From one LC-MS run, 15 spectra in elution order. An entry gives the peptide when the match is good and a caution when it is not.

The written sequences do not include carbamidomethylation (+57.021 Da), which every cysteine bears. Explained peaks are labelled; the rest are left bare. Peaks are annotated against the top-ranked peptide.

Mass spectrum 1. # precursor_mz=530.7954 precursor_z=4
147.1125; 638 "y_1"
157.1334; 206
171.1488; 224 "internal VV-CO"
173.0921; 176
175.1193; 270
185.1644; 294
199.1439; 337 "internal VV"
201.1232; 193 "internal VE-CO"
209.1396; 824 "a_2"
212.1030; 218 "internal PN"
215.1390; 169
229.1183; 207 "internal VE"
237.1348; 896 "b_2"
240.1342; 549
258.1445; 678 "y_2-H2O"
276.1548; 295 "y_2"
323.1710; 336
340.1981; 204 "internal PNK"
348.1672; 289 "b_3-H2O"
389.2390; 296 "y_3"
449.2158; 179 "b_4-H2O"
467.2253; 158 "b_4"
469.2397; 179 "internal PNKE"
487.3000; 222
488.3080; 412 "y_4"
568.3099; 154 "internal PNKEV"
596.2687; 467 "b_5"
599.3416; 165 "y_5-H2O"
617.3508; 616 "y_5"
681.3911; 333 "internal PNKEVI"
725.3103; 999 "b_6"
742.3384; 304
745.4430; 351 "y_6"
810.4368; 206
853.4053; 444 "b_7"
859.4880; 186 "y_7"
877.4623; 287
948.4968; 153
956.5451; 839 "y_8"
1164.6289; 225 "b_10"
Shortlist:
1. HVETEEKVVLPNKEVIEK, 99%

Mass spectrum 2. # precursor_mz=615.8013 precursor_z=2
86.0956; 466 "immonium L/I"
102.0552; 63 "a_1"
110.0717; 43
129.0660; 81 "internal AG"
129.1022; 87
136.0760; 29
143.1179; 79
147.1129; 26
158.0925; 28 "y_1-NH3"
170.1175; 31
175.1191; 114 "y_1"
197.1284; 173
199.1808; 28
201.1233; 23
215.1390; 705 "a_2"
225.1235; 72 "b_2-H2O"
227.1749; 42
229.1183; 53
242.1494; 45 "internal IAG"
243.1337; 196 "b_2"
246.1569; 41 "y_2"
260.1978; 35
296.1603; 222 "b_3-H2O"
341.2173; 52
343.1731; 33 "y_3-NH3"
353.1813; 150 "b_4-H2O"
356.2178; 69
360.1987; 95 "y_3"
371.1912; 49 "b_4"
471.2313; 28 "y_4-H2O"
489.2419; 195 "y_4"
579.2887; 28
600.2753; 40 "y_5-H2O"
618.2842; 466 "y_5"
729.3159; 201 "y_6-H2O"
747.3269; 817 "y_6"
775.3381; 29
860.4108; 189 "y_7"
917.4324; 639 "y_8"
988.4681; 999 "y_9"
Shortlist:
1. EIAGLEEENAR, 99%

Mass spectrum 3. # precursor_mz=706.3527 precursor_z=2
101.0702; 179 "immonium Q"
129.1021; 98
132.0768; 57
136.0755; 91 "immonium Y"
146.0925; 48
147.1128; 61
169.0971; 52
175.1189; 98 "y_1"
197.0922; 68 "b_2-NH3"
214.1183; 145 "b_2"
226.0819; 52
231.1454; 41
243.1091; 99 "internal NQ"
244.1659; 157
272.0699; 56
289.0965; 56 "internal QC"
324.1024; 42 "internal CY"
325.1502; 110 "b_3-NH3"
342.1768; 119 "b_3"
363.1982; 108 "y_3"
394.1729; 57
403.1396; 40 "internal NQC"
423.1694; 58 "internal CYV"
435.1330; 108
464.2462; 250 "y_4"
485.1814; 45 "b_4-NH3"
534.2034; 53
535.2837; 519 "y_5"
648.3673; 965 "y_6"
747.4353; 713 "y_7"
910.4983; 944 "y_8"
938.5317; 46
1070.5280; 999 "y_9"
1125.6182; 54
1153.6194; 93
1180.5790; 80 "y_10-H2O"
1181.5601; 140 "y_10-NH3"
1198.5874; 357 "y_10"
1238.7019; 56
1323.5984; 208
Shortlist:
1. VNQCYVLATSTR, 99%

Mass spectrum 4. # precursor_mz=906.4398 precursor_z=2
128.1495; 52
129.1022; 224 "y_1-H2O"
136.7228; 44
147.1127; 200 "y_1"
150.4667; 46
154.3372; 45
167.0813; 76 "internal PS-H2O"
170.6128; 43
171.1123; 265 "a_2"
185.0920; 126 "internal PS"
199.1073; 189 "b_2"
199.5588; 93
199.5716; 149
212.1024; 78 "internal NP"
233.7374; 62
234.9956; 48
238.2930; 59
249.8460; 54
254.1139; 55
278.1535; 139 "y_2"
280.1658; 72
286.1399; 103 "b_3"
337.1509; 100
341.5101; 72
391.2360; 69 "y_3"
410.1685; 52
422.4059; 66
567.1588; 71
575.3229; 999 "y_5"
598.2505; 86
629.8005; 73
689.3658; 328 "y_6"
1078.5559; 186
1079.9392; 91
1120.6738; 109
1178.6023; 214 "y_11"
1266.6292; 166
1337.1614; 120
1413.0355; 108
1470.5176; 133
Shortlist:
1. TPSSSSSTSSTINPSIMK, 90%

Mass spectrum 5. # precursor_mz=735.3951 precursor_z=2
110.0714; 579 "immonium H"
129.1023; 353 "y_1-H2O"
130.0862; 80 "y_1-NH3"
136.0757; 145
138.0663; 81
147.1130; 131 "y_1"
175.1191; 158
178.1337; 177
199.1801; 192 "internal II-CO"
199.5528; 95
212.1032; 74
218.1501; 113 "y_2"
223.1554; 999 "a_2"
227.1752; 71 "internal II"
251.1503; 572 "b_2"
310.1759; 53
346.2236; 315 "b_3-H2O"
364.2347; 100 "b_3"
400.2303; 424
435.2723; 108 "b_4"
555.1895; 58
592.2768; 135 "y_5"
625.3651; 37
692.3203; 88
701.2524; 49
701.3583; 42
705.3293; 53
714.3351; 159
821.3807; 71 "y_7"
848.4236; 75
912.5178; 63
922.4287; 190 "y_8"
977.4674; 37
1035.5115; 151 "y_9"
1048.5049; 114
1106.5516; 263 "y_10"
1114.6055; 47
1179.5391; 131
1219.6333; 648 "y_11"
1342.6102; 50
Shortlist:
1. HIIALTTQMQDAK, 99%

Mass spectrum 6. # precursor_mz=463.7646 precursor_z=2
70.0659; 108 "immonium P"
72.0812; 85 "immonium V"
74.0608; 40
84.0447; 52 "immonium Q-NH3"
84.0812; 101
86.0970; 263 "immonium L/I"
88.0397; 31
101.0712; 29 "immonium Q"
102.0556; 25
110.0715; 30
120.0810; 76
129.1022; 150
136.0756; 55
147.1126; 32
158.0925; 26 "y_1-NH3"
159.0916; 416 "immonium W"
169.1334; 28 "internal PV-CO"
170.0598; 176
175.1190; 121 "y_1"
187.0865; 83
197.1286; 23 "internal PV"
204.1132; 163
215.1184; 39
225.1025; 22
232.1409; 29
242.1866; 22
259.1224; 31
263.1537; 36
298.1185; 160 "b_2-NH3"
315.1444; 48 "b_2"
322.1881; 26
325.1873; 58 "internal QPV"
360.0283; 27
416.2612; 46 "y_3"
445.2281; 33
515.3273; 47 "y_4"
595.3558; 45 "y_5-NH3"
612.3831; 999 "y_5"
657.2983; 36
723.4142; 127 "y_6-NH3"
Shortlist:
1. WQPVQLR, 99%

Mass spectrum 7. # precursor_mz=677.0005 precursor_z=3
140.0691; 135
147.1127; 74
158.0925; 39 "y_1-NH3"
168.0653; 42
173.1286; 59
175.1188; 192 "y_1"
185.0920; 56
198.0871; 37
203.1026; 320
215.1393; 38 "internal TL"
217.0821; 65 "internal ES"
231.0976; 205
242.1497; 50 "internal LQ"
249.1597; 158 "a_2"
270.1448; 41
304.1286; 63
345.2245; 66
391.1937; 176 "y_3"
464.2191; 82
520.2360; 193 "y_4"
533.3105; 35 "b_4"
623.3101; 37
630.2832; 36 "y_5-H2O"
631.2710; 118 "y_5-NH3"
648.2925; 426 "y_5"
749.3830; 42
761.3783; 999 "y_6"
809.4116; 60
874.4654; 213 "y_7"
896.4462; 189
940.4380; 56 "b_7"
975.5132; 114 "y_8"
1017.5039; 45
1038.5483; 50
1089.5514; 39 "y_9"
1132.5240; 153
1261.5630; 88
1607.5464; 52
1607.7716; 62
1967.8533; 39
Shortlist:
1. LYKQDEYNTLLQESER, 99%

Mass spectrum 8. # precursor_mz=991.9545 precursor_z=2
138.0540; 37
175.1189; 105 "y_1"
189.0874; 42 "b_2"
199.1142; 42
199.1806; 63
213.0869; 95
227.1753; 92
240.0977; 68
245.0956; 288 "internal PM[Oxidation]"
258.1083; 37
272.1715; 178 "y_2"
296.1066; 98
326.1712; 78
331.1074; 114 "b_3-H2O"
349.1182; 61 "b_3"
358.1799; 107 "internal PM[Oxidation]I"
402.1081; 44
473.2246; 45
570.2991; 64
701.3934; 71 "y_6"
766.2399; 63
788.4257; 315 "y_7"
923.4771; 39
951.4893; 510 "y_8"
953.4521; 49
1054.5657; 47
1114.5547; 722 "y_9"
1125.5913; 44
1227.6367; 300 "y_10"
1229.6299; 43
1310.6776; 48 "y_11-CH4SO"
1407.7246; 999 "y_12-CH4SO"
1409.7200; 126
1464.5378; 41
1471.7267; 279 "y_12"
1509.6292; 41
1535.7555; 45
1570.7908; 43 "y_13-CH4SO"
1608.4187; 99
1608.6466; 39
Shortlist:
1. TSCYPM[Oxidation]IYYSSTQLPR, 99%

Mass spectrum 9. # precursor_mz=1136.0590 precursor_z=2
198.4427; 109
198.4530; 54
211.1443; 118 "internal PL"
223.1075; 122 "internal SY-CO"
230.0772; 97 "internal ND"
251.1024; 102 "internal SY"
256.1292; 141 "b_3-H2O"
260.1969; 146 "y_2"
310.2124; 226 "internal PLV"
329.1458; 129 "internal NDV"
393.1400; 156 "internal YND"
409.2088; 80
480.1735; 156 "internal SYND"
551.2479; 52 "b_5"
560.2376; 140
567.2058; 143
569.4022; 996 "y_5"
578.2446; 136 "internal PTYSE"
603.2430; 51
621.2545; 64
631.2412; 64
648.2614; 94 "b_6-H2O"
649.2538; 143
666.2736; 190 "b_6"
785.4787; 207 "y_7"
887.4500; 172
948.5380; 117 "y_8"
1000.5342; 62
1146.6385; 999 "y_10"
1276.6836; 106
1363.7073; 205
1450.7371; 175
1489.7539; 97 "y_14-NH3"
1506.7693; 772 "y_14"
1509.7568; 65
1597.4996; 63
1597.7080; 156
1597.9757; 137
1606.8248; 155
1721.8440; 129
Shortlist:
1. VSSYNDVGSSEPTYSEPLVIK, 90%

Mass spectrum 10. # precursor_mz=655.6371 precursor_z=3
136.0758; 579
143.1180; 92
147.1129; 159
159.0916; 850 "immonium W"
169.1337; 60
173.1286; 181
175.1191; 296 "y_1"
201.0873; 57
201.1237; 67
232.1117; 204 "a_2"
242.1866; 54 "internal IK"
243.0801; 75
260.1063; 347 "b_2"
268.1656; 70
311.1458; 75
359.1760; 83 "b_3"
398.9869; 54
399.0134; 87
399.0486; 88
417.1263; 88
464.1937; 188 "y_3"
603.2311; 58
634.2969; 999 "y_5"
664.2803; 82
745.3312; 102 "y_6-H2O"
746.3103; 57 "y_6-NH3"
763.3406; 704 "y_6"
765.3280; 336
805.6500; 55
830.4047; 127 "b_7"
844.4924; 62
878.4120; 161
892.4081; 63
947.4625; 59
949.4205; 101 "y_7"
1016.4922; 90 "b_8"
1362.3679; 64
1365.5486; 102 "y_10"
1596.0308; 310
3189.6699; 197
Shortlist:
1. VCVIKDDWWEGICER, 99%

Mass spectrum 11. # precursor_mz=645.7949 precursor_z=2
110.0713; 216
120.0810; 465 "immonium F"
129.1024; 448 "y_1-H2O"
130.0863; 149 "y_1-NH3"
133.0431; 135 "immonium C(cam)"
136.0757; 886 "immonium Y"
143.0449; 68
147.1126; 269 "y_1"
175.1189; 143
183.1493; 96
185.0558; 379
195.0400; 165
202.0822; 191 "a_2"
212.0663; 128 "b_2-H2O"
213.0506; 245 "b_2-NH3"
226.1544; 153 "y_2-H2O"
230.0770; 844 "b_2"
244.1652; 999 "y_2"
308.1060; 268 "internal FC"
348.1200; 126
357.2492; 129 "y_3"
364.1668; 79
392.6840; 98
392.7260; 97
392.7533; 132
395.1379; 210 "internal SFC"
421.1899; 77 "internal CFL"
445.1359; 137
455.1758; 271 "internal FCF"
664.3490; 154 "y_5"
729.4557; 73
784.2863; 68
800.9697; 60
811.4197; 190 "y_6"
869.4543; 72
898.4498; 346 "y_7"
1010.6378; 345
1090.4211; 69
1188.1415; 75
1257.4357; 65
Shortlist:
1. DNYSFCFLPK, 99%

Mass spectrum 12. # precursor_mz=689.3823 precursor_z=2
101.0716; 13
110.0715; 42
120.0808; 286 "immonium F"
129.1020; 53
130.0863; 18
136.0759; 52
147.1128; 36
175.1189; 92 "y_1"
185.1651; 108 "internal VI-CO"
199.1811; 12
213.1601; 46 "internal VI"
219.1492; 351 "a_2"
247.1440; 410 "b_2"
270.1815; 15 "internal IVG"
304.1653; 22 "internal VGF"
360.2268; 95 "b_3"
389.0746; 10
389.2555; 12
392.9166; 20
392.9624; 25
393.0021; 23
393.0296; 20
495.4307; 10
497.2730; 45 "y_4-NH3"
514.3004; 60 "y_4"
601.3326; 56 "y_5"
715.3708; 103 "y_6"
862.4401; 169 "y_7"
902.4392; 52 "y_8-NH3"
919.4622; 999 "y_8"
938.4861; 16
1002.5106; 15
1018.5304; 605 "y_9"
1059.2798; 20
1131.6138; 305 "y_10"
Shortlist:
1. FVIVGFNSPLER, 99%

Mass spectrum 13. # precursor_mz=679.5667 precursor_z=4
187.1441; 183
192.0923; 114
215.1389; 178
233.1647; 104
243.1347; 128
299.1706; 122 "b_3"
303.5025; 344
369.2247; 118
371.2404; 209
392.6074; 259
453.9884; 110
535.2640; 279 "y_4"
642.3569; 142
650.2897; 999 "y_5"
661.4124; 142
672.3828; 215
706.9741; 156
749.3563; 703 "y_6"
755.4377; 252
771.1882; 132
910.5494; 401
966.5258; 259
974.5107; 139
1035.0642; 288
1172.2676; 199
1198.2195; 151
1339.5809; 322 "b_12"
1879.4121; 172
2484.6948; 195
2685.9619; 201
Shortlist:
1. LANTPHTDTWSDVIDNWVDSSWR, 60%

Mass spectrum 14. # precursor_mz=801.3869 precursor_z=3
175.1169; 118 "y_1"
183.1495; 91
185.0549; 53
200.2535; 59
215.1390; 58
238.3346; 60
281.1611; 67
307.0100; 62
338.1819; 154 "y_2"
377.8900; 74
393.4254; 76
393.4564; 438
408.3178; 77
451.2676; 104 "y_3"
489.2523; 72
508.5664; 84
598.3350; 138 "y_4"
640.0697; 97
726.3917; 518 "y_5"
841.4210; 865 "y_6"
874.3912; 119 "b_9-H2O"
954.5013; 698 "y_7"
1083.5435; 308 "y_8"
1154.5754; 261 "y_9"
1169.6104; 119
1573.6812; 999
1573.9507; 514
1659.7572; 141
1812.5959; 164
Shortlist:
1. GSDSPLSTFPSTAAEIDQFLYR, 90%

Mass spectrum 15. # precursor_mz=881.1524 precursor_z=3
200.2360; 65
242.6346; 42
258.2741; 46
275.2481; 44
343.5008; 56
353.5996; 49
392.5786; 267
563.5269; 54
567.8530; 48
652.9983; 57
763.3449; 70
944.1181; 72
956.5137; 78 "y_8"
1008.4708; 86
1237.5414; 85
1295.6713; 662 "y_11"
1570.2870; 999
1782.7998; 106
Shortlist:
1. AALNKLPPVDEVVPEIMVAYFGLR, 60%

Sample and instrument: Source species: Schistosoma mansoni. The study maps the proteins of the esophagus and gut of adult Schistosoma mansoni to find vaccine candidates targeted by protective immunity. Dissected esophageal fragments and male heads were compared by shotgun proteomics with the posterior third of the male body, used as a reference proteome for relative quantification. Experimental condition: material: esophageal fragment; time: adult, 45 days after mouse infection. Proteolysis: trypsin.